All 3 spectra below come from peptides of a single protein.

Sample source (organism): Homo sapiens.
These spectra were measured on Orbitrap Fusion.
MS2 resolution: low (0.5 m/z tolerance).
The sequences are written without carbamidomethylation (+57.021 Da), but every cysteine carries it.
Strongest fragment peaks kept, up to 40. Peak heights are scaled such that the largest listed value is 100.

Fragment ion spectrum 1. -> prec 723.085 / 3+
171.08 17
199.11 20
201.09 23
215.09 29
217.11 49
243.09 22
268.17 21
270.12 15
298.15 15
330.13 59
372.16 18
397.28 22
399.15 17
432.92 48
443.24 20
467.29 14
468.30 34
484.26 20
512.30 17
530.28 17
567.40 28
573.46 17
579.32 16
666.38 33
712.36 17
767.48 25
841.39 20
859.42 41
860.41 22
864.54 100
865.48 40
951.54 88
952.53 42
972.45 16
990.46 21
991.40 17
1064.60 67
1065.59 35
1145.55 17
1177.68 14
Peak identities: {"y2": 268.17, "y4": 468.30, "y5": 567.40, "y6": 666.38, "y7": 767.48, "y8": 864.54, "y8²⁺": 432.92, "y9": 951.54, "y10": 1064.60, "y11": 1177.68, "b2": 217.11, "b3": 330.13, "b4": 443.24, "b5": 530.28, "b8": 859.42, "b9": 990.46, "b2-H2O": 199.11, "b5-H2O": 512.30, "b7-H2O": 712.36, "b9-H2O": 972.45, "b8-H2O or b16-H2O²⁺": 841.39, "b8 isotope": 860.41, "y8 isotope": 865.48, "y9 isotope": 952.53, "b9 isotope": 991.40, "y10 isotope": 1065.59}
Suggested sequence: TDLLSSLEMILSPTVVSILK(+8.01), probability 0.99

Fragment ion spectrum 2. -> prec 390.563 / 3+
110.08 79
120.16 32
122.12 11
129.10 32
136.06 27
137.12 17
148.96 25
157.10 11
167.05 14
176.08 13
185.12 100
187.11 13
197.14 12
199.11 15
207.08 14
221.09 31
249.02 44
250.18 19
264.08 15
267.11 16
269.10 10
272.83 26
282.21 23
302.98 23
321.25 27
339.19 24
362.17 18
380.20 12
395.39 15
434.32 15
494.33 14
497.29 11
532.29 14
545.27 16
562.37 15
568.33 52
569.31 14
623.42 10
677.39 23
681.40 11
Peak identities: {"y1": 185.12, "y2": 321.25, "y3": 434.32, "y4": 562.37, "y5": 677.39, "y5²⁺": 339.19, "b2": 267.11, "b3": 380.20, "b2-H2O": 249.02, "b3-H2O": 362.17, "imm. H": 110.08}
Suggested sequence: EHLLDQLK(+8.01)R(+10.01), probability 0.99

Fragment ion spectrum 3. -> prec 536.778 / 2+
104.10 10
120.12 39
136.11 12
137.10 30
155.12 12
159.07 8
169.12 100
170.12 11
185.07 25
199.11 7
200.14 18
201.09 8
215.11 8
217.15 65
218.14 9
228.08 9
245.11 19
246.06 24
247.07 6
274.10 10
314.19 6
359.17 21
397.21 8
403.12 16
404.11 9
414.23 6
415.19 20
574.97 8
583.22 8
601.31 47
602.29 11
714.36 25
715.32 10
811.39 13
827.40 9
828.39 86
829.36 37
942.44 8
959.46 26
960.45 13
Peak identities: {"y1": 185.07, "y2": 314.19, "y3": 415.19, "y4": 601.31, "y5": 714.36, "y6": 828.39, "y7": 959.46, "b2": 245.11, "b3": 359.17, "y3-H2O": 397.21, "y4-H2O": 583.22, "y6-NH3": 811.39, "y7-NH3": 942.44, "b2-NH3": 228.08, "a2": 217.15, "imm. M": 104.10, "imm. W": 159.07, "y4 isotope": 602.29, "y5 isotope": 715.32, "y6 isotope": 829.36, "y7 isotope": 960.45}
Suggested sequence: LMNLWTER(+10.01), probability 0.99

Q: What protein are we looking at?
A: Kinesin-like protein KIF11 (KIF11, P52732).

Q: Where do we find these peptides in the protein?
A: TDLLSSLEMILSPTVVSILK (630-649), LMNLWTER (725-732), EHLLDQLKR (945-953).

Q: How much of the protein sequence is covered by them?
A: The peptides include 37 of the 1056 residues of the protein (4%).